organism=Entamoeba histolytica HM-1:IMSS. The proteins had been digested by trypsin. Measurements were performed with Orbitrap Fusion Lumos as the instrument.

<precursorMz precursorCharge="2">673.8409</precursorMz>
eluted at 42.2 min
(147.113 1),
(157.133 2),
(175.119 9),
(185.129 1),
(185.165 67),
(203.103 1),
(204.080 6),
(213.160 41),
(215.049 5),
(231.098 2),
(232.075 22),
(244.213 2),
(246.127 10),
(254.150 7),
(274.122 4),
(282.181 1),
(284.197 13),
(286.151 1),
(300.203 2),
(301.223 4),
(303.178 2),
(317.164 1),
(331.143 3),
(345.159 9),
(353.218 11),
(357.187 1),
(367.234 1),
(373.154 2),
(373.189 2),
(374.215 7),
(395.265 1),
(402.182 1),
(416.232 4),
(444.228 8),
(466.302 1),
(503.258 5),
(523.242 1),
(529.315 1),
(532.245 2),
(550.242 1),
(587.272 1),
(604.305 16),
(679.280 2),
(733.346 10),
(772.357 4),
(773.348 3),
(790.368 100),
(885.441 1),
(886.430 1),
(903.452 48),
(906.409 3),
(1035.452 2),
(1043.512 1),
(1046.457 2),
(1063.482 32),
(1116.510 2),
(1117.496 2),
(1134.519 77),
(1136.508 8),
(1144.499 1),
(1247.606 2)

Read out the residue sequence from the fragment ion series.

The precursor ion at m/z 673.8409 carries charge 2+, so its neutral mass is 1345.667 Da.

y series, read from the C-terminus, beginning at water plus a proton (19.018):
y1 175.119: +156.101 = R
y2 303.178: +128.059 = Q
y3 374.215: +71.037 = A
y4 503.258: +129.043 = E
y5 604.305: +101.047 = T
y6 733.346: +129.041 = E
y7 790.368: +57.022 = G
y8 903.452: +113.084 = L/I
y9 1063.482: +160.030 = C(+57.02)
y10 1134.519: +71.037 = A
y11 1247.606: +113.087 = L/I
Remainder from the last y ion to MH+: 99.07 = V

Series: b; read from: N-terminus; start: a proton (1.007):
b2 213.160: +212.153 = tentatively L/I + V, order unknown
b3 284.197: +71.037 = A
b4 444.228: +160.031 = C(+57.02)

The peptide comes out as VIAC[Carbamidomethyl]IGETEAQR, calculated mass 1345.666 Da. Note that the steps do not separate L from I.

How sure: 99%
Fragment assignments: y1 175.119, y2 303.178, y3 374.215, y4 503.258, y5 604.305, y6 733.346, y7 790.368, y8 903.452, y9 1063.482, y9(2+) 532.245, y10 1134.519, y11 1247.606, b2 213.160, b3 284.197, b4 444.228, y2-NH3 286.151, y3-NH3 357.187, y7-H2O 772.357, y7-NH3 773.348, y8-H2O 885.441, y8-NH3 886.430, y9-NH3 1046.457, y9-H2O(2+) 523.242, y10-H2O 1116.510, y10-NH3 1117.496, a2 185.165, a4 416.232, int(IA-CO) 157.133, int(IA) 185.129, int(ET-CO) 203.103, int(AC[Carbamidomethyl]-CO) 204.080, int(ET) 231.098, int(AC[Carbamidomethyl]) 232.075, int(C[Carbamidomethyl]I-CO) 246.127, int(C[Carbamidomethyl]I) 274.122, int(C[Carbamidomethyl]IG) 331.143, int(IAC[Carbamidomethyl]) 345.159, int(AC[Carbamidomethyl]IG) 402.182